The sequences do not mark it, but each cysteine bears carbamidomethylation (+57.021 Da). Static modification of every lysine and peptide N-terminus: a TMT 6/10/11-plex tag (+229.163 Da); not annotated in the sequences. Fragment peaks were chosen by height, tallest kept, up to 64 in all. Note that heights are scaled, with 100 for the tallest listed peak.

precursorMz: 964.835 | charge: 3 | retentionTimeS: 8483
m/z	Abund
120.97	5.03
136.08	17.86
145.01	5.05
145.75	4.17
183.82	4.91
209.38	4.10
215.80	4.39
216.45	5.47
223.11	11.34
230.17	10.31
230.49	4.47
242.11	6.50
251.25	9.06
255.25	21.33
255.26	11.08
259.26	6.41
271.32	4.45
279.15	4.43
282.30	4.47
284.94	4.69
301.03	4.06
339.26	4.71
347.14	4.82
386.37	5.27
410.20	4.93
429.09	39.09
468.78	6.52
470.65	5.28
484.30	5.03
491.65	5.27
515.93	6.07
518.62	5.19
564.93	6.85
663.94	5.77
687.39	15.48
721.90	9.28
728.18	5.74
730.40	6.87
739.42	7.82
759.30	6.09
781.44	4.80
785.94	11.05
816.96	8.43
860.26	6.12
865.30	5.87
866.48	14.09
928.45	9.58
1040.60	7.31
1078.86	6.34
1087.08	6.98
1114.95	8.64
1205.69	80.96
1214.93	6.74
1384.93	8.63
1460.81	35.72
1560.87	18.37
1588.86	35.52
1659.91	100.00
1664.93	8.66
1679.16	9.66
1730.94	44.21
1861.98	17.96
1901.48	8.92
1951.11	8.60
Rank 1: GEYKPATPASQAAMQSLYTASYV
Confidence: more likely than not
What each peak is:
468.78,b4^2
1205.69,b7
687.39,b9^2
1460.81,b10
1588.86,b11
1659.91,b12
1730.94,b13
1861.98,b14
721.90,b10-H2O^2
785.94,b11-H2O^2
1087.08,b17-NH3^2
1560.87,a11
347.14,internal-MQS
136.08,Y immonium
230.17,intact tag

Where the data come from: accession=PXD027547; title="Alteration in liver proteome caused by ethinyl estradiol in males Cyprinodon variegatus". Taxonomy: Cyprinodon variegatus. The sample: run type: fraction series; material: liver; sex: male; TMT mix: 5 ethinyl estradiol 100 ng/L pools and 5 solvent control (DMSO) pools; time: 7 days exposure. Digestion protease: trypsin. Source instrument: LTQ Orbitrap Elite.